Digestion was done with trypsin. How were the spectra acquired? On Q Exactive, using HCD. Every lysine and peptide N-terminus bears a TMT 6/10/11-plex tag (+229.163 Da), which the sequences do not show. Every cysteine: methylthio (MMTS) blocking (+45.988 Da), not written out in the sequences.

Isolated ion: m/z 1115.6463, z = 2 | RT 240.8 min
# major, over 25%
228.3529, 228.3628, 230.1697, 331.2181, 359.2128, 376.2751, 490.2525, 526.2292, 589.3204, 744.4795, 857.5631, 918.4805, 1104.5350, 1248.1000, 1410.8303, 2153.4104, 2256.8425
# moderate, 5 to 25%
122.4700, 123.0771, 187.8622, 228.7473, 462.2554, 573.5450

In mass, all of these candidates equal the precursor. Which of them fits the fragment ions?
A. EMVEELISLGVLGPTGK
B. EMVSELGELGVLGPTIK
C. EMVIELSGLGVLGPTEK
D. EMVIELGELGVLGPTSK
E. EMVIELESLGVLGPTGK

EMVSELGELGVLGPTIK, candidate B.

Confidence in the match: 0.99
Fragment matches:
- 230.1697: tag ion
- 376.2751: y1
- 490.2525: b2
- 744.4795: y5
- 359.2128: b1
- 589.3204: b3
- 857.5631: y6
- 1104.5350: b8
- 331.2181: a1
- 918.4805: b6
- 462.2554: a2